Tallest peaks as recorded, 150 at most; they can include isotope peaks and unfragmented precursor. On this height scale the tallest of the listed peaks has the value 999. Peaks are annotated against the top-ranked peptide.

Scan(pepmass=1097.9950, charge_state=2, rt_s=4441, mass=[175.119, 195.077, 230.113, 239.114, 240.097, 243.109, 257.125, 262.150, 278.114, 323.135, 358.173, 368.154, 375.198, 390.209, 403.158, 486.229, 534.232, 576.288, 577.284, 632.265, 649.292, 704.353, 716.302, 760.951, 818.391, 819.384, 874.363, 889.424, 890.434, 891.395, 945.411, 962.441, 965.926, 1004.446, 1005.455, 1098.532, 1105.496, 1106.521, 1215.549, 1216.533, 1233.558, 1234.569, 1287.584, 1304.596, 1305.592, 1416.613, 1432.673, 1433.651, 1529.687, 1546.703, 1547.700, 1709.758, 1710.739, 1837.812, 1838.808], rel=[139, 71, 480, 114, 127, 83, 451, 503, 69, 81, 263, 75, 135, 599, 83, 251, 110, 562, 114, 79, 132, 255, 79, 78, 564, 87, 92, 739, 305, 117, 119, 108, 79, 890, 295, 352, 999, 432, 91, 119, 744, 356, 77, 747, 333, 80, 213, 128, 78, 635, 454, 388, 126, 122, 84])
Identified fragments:
  175.12 y1
  230.11 b2
  243.11 internal NQ
  257.13 internal QQ
  262.15 y2
  278.11 internal YN
  358.17 b3
  390.21 y3
  486.23 b4
  534.23 internal QQYN
  576.29 y4
  632.27 b5-17
  649.29 b5
  704.35 y5
  818.39 y6
  874.36 b7-17
  889.42 y7
  890.43 y7 M+1
  891.40 b7
  945.41 b8-17
  1004.45 y8
  1005.46 y8 M+1
  1105.50 y9
  1215.55 y10-18
  1216.53 y10-17
  1233.56 y10
  1234.57 y10 M+1
  1304.60 y11
  1305.59 y11 M+1
  1546.70 y13
  1547.70 y13 M+1
  1709.76 y14
  1837.81 y15
  1838.81 y15 M+1
Rank 1: TQQQYNQAQTN(+0.98)ANQWQSR, very strong, 99%
Mods: deamidation on N11
Elemental formula: C90H135N31O34
Monoisotopic mass: 2193.9788 Da
Precursor error: -1.5 ppm
Explained intensity: 82%
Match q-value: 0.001

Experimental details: In terms of species, the sample is from Phormidium sp. OSCR. The sample: material: cell pellet; treatment: 13C-bicarbonate (2% 13C); setting: stirred photobioreactor, 16:8 h light:dark. Digestion was done with trypsin. Spectra were recorded on Q Exactive using HCD fragmentation.